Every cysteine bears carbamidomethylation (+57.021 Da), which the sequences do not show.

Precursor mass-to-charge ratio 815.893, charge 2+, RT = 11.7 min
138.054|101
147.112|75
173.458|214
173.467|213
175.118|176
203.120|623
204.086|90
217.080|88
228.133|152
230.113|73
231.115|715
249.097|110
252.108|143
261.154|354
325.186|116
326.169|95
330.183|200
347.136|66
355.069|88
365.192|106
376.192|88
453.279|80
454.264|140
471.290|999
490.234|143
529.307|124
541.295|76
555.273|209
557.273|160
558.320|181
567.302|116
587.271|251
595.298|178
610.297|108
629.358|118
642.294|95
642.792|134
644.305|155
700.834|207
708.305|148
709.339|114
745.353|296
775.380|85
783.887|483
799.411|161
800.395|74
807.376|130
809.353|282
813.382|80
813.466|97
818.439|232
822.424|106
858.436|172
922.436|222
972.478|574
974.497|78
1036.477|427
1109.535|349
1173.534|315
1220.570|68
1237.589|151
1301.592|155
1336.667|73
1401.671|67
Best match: MVVQHNLTAM[Oxidation]NSNR [high, 99%]
Molecular formula: C65H111N23O22S2; Share of listed intensity explained: 60%; Backbone bonds with an ion: 10 of 13; Precursor neutral mass: 1629.771 Da; Order not fixed by the main ion series: M1-V2, A9-M10, S12-N13
Labelled peaks:
175.12	y_1
376.19	y_3
490.23	y_4
708.31	y_6
809.35	y_7
922.44	y_8
1036.48	y_9
1173.53	y_10
587.27	y_10²⁺
1301.59	y_11
700.83	y_12²⁺
231.12	b_2
330.18	b_3
595.30	b_5
709.34	b_6
822.42	b_7
644.31	y_6-CH4SO
745.35	y_7-CH4SO
858.44	y_8-CH4SO
972.48	y_9-CH4SO
1109.54	y_10-CH4SO
555.27	y_10-CH4SO²⁺
1237.59	y_11-CH4SO
642.29	y_11-H2O²⁺
642.79	y_11-NH3²⁺
1336.67	y_12-CH4SO
203.12	a_2
567.30	a_5
783.89	precursor-CH4SO²⁺
807.38	precursor-NH3²⁺
365.19	VQH internal

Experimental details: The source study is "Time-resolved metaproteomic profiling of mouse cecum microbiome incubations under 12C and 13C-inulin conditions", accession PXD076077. Enzyme: trypsin. Fragmentation by HCD; spectra measured on Orbitrap Fusion.